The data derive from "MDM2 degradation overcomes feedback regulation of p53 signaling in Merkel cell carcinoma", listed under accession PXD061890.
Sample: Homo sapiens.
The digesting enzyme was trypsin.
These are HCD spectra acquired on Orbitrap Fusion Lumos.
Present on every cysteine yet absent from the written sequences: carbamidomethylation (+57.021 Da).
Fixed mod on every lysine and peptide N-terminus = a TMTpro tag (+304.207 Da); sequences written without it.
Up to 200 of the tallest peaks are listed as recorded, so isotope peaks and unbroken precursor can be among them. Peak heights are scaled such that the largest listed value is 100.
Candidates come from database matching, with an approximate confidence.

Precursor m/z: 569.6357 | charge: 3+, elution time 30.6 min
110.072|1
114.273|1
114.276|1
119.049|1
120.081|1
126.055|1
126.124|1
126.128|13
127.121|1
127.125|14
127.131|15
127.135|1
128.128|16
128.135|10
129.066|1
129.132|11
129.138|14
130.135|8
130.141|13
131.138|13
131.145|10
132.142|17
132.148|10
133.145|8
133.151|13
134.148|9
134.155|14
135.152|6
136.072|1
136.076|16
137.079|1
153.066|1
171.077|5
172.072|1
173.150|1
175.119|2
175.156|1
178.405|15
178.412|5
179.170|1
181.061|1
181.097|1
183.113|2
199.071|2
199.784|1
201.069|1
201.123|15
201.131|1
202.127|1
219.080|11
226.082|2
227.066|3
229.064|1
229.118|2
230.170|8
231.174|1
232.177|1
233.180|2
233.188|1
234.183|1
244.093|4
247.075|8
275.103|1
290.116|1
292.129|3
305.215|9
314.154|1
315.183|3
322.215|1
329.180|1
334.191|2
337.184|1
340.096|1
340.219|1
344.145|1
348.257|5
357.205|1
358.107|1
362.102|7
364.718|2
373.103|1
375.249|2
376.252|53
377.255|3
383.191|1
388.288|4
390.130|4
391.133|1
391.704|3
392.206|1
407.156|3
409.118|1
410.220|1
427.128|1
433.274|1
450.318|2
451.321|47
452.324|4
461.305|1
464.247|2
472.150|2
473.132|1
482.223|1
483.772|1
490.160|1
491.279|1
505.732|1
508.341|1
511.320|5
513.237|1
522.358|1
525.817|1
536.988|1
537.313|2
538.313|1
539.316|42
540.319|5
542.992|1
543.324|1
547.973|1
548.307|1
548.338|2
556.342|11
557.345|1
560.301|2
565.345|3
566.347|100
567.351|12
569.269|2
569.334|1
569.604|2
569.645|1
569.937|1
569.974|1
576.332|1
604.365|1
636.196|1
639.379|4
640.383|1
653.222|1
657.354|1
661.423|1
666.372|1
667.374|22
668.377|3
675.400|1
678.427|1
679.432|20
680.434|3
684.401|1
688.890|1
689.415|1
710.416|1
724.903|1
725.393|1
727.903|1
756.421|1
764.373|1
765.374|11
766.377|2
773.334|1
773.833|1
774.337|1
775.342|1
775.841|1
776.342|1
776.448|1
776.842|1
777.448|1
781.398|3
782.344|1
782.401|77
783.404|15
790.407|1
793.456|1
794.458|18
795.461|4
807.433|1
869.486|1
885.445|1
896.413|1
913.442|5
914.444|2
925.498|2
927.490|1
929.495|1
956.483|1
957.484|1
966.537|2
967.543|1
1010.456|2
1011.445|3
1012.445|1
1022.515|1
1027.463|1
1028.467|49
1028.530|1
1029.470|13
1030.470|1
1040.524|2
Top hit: AYQDMDIDK, probability 0.99
Mods: only the fixed ones
Chemical formula: C62[13C]14H121N13[15N]4O24S
Calculated monoisotopic mass: 1705.8842 Da
Precursor mass error: +0.6 ppm
Matched intensity: 83%
Bond coverage: 8 of 8
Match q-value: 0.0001
Measured neutral mass: 1705.885 Da
Stretches of unproven order: none
Peak identities: 126.124 [tag reporter], 126.128 [tag reporter], 127.121 [tag reporter], 127.125 [tag reporter], 127.131 [tag reporter], 127.135 [tag reporter], 128.128 [tag reporter], 128.135 [tag reporter], 129.132 [tag reporter], 129.138 [tag reporter], 130.135 [tag reporter], 130.141 [tag reporter], 131.138 [tag reporter], 131.145 [tag reporter], 132.142 [tag reporter], 132.148 [tag reporter], 133.145 [tag reporter], 133.151 [tag reporter], 134.148 [tag reporter], 134.155 [tag reporter], 135.152 [tag reporter], 136.076 [immonium Y], 137.079 [immonium Y 13C], 201.123 [int. DI-CO], 202.127 [int. DI-CO 13C], 219.080 [int. DM-CO], 229.118 [int. DI], 244.093 [int. QD], 247.075 [int. DM], 292.129 [int. YQ], 305.215 [whole tag], 340.219 [y3 2+], 344.145 [int. DID], 348.257 [a1], 362.102 [int. DMD], 376.252 [b1], 377.255 [b1 13C], 407.156 [int. YQD], 451.321 [y1], 452.324 [y1 13C], 490.160 [int. QDMD], 511.320 [a2], 539.316 [b2], 540.319 [b2 13C], 548.338 [y2-H2O], 566.347 [y2], 567.351 [y2 13C], 639.379 [a3], 640.383 [a3 13C], 661.423 [y3-H2O], 667.374 [b3], 668.377 [b3 13C], 679.432 [y3], 680.434 [y3 13C], 765.374 [b4-NH3], 766.377 [b4-NH3 13C], 776.448 [y4-H2O], 777.448 [y4-H2O 13C], 782.401 [b4], 783.404 [b4 13C], 794.458 [y4], 795.461 [y4 13C], 885.445 [a5], 896.413 [b5-NH3], 913.442 [b5], 914.444 [b5 13C], 925.498 [y5], 1010.456 [b6-H2O], 1011.445 [b6-NH3], 1012.445 [b6-NH3 13C], 1022.515 [y6-H2O], 1028.467 [b6], 1029.470 [b6 13C], 1030.470 [b6 13C2], 1040.524 [y6]